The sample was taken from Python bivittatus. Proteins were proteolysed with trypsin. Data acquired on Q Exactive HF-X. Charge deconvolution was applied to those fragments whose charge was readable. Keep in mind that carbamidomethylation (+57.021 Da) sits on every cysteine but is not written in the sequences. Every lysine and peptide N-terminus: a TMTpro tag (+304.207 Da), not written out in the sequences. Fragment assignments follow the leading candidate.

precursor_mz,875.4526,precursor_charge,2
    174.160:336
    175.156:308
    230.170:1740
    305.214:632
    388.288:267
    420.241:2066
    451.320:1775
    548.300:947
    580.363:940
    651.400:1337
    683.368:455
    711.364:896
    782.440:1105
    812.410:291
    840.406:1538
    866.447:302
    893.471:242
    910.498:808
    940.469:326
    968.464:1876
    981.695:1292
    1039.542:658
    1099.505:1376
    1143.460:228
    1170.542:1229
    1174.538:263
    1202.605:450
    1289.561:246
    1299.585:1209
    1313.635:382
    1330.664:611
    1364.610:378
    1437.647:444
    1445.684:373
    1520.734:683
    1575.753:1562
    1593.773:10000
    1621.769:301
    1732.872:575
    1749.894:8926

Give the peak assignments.
parent = 1749.894, b1 = 420.241, b5 = 968.464, y1 = 451.320, b4 = 840.406, b6 = 1099.505, y3 = 651.400, b7 = 1170.542, b8 = 1299.585, y4 = 782.440, b2 = 548.300, y2 = 580.363, b3 = 711.364, y5 = 910.498, y6 = 1039.542, intact tag = 305.214, y8 = 1330.664, a3 = 683.368, y7 = 1202.605, y8-NH3 = 1313.635, a5 = 940.469, parent-H2O²⁺ = 866.447, a4 = 812.410, y5-NH3 = 893.471

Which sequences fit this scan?
DQYEQMAEK
Estimated probability: 0.99

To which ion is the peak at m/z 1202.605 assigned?
The ion y7 accounts for m/z 1202.605: the last 7 residues (YEQMAEK), charge 1+.